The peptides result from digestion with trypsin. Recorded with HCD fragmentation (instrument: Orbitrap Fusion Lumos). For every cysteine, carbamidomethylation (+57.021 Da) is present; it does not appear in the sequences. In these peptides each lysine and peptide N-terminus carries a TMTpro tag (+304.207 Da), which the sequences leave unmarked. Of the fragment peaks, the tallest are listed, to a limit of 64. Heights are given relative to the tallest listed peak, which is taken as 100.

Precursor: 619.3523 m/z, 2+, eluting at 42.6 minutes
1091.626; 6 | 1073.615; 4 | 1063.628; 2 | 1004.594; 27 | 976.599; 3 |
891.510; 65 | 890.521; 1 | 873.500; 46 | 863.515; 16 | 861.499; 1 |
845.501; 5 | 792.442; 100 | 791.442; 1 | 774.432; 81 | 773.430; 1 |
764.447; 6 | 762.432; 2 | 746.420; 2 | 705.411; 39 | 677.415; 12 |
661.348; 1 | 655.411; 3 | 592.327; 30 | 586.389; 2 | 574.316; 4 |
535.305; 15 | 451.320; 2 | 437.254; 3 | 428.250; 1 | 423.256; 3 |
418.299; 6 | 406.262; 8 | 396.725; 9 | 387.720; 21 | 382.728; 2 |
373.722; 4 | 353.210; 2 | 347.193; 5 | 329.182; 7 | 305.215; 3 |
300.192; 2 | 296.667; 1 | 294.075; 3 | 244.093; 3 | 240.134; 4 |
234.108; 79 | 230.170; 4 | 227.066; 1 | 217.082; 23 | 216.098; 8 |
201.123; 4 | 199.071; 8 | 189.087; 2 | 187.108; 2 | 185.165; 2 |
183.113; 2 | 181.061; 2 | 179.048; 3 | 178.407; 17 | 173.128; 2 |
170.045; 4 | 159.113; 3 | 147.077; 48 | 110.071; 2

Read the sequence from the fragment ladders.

Precursor m/z 619.3523 at 2+ works out to 1236.690 Da neutral mass.

y ions, from the C-terminus, starting at water plus a proton (19.018):
y1 147.077: +128.059 = Q
y2 234.108: +87.031 = S
y3 347.193: +113.085 = L/I
Interval from the last y ion to the full peptide (MH+): 890.50 = an unresolved gap

Series: b; read from: N-terminus; start: a proton (1.007):
b1 406.262: +405.255 = T with the terminal +304.21
b2 535.305: +129.043 = E
b3 592.327: +57.022 = G
b4 705.411: +113.084 = L/I
b5 792.442: +87.031 = S
b6 891.510: +99.068 = V
b7 1004.594: +113.084 = L/I
b8 1091.626: +87.032 = S
The gap from the last b ion to the whole peptide (MH+, less water) is 128.06, which corresponds to Q

matched_peptide = TEGLSVLSQ; calculated_mass = 1236.689 Da. The masses do not tell L from I, so that choice is not read from the ladders.

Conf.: 0.99
Interpreted peaks:
ion	m/z
y1	147.077
int SV-CO	159.113
int LS-CO	173.128
int LS-H2O	183.113
int SV	187.108
int LS	201.123
y2-H2O	216.098
y2-NH3	217.082
y2	234.108
int LSV	300.192
tag ion	305.215
y3-H2O	329.182
y3	347.193
b1	406.262
y4-H2O	428.250
b2	535.305
b3-H2O	574.316
b3	592.327
a4	677.415
b4	705.411
a5	764.447
b5-H2O	774.432
b5	792.442
a6	863.515
b6-H2O	873.500
b6	891.510
a7	976.599
b7	1004.594
a8	1063.628
b8-H2O	1073.615
b8	1091.626